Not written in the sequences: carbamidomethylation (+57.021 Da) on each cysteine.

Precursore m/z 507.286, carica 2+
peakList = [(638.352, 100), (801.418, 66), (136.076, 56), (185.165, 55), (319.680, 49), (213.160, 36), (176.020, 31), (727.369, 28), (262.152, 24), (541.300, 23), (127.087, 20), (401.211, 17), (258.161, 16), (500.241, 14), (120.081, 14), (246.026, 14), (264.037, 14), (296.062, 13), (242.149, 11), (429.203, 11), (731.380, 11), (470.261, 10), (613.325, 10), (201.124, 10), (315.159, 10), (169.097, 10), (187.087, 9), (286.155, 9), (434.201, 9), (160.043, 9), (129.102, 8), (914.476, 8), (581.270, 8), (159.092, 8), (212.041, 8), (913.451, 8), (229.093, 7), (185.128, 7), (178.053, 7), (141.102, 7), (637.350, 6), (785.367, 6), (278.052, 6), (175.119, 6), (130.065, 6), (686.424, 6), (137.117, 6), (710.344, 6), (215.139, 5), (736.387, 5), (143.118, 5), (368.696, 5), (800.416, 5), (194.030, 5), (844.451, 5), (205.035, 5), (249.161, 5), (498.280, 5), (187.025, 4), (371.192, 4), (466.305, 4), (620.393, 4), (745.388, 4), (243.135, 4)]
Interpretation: VIYPAVEGR(+10)
Estimated confidence: 99%
Not ruled out: none in contention
Modified residues: a heavy SILAC label on R9 | Molecular formula: C40[13C]6H74N8[15N]4O13 | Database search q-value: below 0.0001 | Protein: 5'-nucleotidase (NT5E, P21589) | Species: Homo sapiens | Observed mass: 1012.557 Da | Residues whose order the peaks leave open: V1-I2
Fragment annotation: y6 at 638.35, y7 at 801.42, immonium Y at 136.08, a2 at 185.17, y6++ at 319.68, b2 at 213.16, y5 at 541.30, y7++ at 401.21, y2 at 242.15, y4 at 470.26, PA internal at 169.10, y1 at 185.13, PA-CO internal at 141.10, prec-H2O++ at 498.28, y3 at 371.19

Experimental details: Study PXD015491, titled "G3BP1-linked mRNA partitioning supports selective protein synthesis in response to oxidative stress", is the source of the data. Sample: Homo sapiens. Sample conditions: strain: PC-3; material: cells; extract: streptavidin pull-down of APEX-biotinylated proteins; silac mix: light empty-vector APEX control and heavy APEX-G3BP1. The sample was digested using trypsin. Instrument and fragmentation method: Orbitrap Fusion Lumos, HCD.